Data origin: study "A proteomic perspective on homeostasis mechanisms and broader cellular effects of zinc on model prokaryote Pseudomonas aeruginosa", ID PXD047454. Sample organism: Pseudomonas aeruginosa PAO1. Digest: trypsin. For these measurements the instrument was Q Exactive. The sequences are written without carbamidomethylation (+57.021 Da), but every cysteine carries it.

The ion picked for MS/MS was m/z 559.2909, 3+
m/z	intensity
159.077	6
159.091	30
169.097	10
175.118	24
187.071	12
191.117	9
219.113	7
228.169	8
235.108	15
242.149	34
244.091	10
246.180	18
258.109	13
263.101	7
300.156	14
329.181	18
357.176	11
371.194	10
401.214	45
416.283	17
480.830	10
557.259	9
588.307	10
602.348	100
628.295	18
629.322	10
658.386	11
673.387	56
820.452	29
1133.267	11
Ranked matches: {"ADLQEALDFAGEGLVK": "very high"}
Elemental formula: C74H118N18O26 | Theoretical neutral mass: 1674.8465 Da | Matched intensity: 69% | Protein: alcohol dehydrogenase (adhA, Q9HTD9) | Position in protein: 296-311 | Organism: Pseudomonas aeruginosa | Neutral mass: 1674.851 Da | Order not fixed by the main ion series: A1-D2, Q4-E5, L7-D8, G11-E12, G13-L14, V15-K16
Peak assignments: 246.180 y(2), 416.283 y(4), 602.348 y(6), 673.387 y(7), 820.452 y(8), 187.071 b(2), 300.156 b(3), 557.259 b(5), 628.295 b(6), 228.169 y(2)-H2O, 159.077 a(2), 191.117 int(FA-CO), 219.113 int(FA), 235.108 int(DF-CO), 242.149 int(LQ), 244.091 int(GEG), 258.109 int(QE), 263.101 int(DF), 357.176 int(DLQ), 371.194 int(LQE)